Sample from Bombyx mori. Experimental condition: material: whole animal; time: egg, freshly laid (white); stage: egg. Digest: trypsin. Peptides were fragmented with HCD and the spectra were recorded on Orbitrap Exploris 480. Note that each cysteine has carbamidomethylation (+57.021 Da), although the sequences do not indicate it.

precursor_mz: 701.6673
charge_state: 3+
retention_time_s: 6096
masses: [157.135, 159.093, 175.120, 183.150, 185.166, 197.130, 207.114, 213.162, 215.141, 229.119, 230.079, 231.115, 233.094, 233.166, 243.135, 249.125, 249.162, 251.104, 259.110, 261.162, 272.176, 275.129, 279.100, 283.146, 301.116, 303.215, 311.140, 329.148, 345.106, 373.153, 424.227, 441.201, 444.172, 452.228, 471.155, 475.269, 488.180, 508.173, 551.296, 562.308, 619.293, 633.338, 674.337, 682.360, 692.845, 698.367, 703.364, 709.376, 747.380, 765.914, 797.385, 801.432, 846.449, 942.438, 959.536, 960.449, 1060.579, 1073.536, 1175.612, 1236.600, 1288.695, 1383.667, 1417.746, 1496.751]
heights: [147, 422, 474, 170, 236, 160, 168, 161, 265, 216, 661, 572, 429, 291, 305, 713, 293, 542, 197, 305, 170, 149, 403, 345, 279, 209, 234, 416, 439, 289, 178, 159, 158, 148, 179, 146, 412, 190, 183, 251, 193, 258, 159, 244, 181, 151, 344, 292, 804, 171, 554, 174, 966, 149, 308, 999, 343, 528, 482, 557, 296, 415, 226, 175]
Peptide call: YDNDVLFYIYN[Deamidated]REYSK
Confidence in the match: confident
Formula: C98H135N21O31
Backbone bonds with an ion: 9 of 15
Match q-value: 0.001
Order taken from the database: Y1-D2, N3-D4, R12-K16
Peak assignments:
y7	960.45
y9	1236.60
y6	797.39
a2	251.10
y8	1073.54
internal DND	345.11
internal NDV	329.15
y10	1383.67
b2	279.10
y5	682.36
b4	508.17
internal LFY	424.23
y11	1496.75
internal DNDV	444.17
y7-H2O	942.44